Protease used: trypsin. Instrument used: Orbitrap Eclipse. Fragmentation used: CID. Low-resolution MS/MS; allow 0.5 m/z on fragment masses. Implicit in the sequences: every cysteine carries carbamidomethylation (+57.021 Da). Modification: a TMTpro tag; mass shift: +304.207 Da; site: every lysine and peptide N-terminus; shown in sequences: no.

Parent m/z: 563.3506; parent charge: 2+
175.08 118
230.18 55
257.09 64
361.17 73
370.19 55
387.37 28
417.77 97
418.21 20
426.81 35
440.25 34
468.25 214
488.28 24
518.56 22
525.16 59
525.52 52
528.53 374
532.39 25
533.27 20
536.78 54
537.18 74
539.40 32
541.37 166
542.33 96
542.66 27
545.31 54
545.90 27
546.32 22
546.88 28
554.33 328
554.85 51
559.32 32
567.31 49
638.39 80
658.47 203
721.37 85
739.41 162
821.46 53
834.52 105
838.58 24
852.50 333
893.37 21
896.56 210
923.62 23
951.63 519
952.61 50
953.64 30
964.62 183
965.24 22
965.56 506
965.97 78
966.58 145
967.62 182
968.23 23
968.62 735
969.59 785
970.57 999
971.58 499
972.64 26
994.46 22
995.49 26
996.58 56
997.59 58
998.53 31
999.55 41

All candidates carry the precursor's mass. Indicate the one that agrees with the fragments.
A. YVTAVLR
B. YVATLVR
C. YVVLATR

YVATLVR (B).

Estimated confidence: 99%
Peaks accounted for: 175.08 is y_1, 257.09 is y_2-17, 370.19 is y_3-17, 387.37 is y_3, 440.25 is a_1, 468.25 is b_1, 488.28 is y_4, 539.40 is a_2, 541.37 is y_5-18, 554.33 is prec-18(2+), 559.32 is y_5, 567.31 is b_2, 638.39 is b_3, 658.47 is y_6, 721.37 is b_4-18, 739.41 is b_4, 834.52 is b_5-18, 852.50 is b_5, 923.62 is a_6, 951.63 is b_6, 952.61 is b_6+i